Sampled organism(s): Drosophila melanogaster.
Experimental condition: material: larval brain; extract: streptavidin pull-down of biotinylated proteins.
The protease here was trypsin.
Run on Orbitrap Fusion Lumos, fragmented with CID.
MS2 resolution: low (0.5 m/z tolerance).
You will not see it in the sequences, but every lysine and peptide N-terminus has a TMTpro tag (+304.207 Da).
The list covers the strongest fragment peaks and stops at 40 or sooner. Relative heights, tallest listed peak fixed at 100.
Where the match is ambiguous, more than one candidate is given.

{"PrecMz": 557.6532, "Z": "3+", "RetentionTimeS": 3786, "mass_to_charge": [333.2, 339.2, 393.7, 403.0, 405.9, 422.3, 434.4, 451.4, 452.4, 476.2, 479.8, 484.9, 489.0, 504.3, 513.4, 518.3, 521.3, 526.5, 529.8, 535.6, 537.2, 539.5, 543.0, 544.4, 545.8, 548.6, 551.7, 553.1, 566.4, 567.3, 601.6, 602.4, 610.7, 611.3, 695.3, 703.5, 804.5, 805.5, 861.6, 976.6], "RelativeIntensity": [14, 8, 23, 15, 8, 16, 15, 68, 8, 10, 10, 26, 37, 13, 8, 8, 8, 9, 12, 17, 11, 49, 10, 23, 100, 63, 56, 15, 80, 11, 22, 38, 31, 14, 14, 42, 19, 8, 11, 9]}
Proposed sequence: LALTTGDEDK (99%)
Theoretical neutral mass: 1669.9384 Da
Intensity explained: 61%
Bonds covered: 7 of 9
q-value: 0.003
Protein match: RNA helicase (Rs1, Q7JQN4)
Species: Drosophila melanogaster
Measured neutral mass: 1669.938 Da
Order not shown by the fragments: L1-L3
Peak labels:
* 451.4 = y1
* 566.4 = y2
* 695.3 = y3
* 405.9 = y4++
* 484.9 = y6++
* 535.6 = y7++
* 602.4 = b3
* 703.5 = b4
* 804.5 = b5
* 403.0 = b5++
* 861.6 = b6
* 976.6 = b7
* 489.0 = b7++
* 610.7 = b9++
* 393.7 = b5-H2O++
* 422.3 = b6-H2O++
* 479.8 = b7-H2O++
* 544.4 = b8-H2O++
* 434.4 = y5++ or y1-NH3
* 551.7 = parent-H2O+++
* 452.4 = y1 13C
* 567.3 = y2 13C
* 805.5 = b5 13C